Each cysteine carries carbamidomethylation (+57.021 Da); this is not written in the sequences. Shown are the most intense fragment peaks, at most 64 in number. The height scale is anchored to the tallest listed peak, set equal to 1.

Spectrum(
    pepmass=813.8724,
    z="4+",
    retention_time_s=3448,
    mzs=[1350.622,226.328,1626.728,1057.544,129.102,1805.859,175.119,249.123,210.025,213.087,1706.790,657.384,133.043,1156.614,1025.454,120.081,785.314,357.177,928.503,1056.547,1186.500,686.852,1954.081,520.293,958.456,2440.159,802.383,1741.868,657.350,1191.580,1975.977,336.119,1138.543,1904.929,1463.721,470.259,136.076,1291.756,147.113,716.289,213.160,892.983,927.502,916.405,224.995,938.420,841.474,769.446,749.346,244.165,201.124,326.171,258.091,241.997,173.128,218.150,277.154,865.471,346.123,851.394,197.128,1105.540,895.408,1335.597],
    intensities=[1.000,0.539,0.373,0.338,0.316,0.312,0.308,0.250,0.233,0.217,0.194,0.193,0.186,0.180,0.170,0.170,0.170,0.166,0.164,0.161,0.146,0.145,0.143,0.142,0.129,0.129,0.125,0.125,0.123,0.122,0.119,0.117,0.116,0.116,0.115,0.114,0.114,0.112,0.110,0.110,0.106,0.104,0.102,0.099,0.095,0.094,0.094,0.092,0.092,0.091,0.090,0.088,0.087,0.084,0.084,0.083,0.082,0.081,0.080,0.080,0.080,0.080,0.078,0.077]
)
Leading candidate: CPTDELSLSNCAVVNEKDYQSGQHVM[Oxidation]VR (0.90)
Elemental formula: C133H214N40O49S3
Precursor mass error: -1.2 ppm
Share of listed intensity explained: 24%
Backbone bonds with an ion: 12 of 27
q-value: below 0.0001
From protein: Vesicle-fusing ATPase (Nsf, Q9QUL6)
Protein's organism: Rattus norvegicus
Order not fixed by the main ion series: C1-P2, T3-L6, S7-L8, S9-C11, N15-E16, D18-Q23, V25-V27
Peak assignments:
- 133.04: a1
- 136.08: imm(Y)
- 175.12: y1
- 258.09: b2
- 346.12: int TDE
- 520.29: y4
- 657.35: y5
- 716.29: b6
- 785.31: b7-H2O
- 916.41: b8
- 1335.60: y11
- 1463.72: y12
- 1706.79: y14
- 1741.87: y15-CH4SO
- 1805.86: y15
- 1904.93: y16
- 1975.98: y17

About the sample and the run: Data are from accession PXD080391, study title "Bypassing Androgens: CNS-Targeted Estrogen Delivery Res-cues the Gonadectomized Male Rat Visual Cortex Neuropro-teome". The sample was prepared from Rattus norvegicus. The sample: strain: Brown Norway; material: visual cortex; treatment: orchiectomy. Proteolytic enzyme: trypsin. These spectra were measured on Orbitrap Exploris 480.